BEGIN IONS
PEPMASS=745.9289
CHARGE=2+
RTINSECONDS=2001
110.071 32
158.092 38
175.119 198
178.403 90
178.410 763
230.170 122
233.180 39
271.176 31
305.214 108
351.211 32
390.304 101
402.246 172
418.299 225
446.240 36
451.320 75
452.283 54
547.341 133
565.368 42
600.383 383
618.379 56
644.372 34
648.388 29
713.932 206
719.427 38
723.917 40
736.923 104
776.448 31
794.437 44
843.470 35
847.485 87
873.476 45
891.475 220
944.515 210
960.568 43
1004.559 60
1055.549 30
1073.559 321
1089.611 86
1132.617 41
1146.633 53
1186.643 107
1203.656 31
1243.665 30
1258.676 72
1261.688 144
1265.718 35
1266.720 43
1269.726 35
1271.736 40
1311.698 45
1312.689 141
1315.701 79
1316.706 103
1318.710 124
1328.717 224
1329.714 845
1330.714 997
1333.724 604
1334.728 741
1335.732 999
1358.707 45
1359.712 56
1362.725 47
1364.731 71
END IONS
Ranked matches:
1. [TMTpro]-LEATQLEGVAR (99%)
Bonds covered: 9 of 10 | Organism: Homo sapiens | Precursor neutral mass: 1489.843 Da
Interpreted peaks:
158.09 → y1-17
175.12 → y1
305.21 → cleaved tag
390.30 → a1
402.25 → y4
418.30 → b1
547.34 → b2
618.38 → b3
644.37 → y6
719.43 → b4
736.92 → p-18^2
847.49 → b5
873.48 → y8
944.52 → y9
960.57 → b6
1055.55 → y10-18
1073.56 → y10
1089.61 → b7
1146.63 → b8
Looks chimeric with: [TMTpro]-IETQDIQALR (2+, m/z 745.93): y5 600.38, b3 648.39, b4 776.45, y7 843.47, b5 891.48, b6 1004.56, b7 1132.62, b8 1203.66

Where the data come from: The sample was obtained from Homo sapiens. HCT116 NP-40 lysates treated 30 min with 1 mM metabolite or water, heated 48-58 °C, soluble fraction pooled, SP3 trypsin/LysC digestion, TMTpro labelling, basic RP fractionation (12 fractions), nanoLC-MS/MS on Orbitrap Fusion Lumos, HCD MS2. Sample conditions: strain: HCT116; material: cell lysate; extract: soluble fraction after 48-58 °C heat gradient; multiplexed treatments: water control, O-acetyl-ADP-ribose, ADP-ribose, nicotinamide, NAD, AMP (1 mM each). Enzymatic digestion was performed using trypsin. Data were collected with HCD fragmentation on Orbitrap Fusion Lumos.